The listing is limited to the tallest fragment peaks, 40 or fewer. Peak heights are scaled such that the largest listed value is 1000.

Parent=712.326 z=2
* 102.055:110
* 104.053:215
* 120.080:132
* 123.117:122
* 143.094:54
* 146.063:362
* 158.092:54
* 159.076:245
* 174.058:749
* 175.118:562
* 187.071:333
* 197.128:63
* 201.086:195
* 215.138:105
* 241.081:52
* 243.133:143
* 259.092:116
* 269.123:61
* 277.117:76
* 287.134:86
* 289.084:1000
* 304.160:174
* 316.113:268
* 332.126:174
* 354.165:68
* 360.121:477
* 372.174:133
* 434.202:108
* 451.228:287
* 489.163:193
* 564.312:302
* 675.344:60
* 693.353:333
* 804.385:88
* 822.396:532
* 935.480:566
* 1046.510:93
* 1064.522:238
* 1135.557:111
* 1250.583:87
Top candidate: (ac)-MDAELEELFER (prob. 99%)
PTMs: acetylation on the N-terminus; Molecular formula: C61H94N14O23S; Explained intensity: 97%; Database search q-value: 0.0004; Protein: Uncharacterized protein (NEMVEDRAFT_v1g238452, A7RI49)
Assignments: 102.055 (E immonium) | 104.053 (M immonium) | 120.080 (F immonium) | 146.063 (a1) | 158.092 (y1-NH3) | 159.076 (int(DA-CO)) | 174.058 (b1) | 175.118 (y1) | 187.071 (int(DA)) | 201.086 (int(AE)) | 215.138 (int(EL-CO)) | 241.081 (int(EE-H2O)) | 243.133 (int(EL)) | 259.092 (int(EE)) | 277.117 (int(FE)) | 287.134 (y2-NH3) | 289.084 (b2) | 304.160 (y2) | 316.113 (int(DAE)) | 332.126 (a3) | 354.165 (int(ELE-H2O)) | 360.121 (b3) | 372.174 (int(ELE)) | 434.202 (y3-NH3) | 451.228 (y3) | 489.163 (b4) | 564.312 (y4) | 675.344 (y5-H2O) | 693.353 (y5) | 804.385 (y6-H2O) | 822.396 (y6) | 935.480 (y7) | 1046.510 (y8-H2O) | 1064.522 (y8) | 1135.557 (y9) | 1250.583 (y10)

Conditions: The specimen is from Nematostella vectensis. Sample conditions: material: decellularized mesoglea (extracellular matrix). The peptides come from proteins digested with trypsin. The instrument was Q Exactive.